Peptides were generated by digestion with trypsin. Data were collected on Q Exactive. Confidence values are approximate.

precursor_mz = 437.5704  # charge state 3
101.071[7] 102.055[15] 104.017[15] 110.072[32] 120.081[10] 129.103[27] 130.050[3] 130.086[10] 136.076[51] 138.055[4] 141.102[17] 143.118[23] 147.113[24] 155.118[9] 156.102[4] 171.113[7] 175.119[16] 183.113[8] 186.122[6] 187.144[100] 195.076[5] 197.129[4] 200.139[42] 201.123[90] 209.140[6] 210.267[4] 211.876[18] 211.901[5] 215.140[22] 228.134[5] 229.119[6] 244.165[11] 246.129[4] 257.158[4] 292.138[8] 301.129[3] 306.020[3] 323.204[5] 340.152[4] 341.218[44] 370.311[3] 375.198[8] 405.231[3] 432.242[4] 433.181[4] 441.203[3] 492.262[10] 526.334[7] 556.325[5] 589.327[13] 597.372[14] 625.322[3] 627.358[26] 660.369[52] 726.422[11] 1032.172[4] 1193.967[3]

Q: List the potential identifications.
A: NIEEDLAGKPPK
Match confidence: 0.99

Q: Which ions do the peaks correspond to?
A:
341.218	y3
200.139	a2
129.103	y1-H2O
147.113	y1
102.055	Imm-E
597.372	y6
244.165	y2
130.086	y1-NH3
526.334	y5
171.113	y3++
228.134	b2
340.152	b3-NH3

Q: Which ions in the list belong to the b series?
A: b2.

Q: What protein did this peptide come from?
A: Uncharacterized HTH-type transcriptional regulator YerO (yerO, O31500), residues 68 to 79.

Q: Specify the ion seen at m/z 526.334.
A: The peak at m/z 526.334 is assigned to y5, which represents the last 5 residues (GKPPK), charge 1+.

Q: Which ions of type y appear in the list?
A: y1, y2, y3, y5 and y6.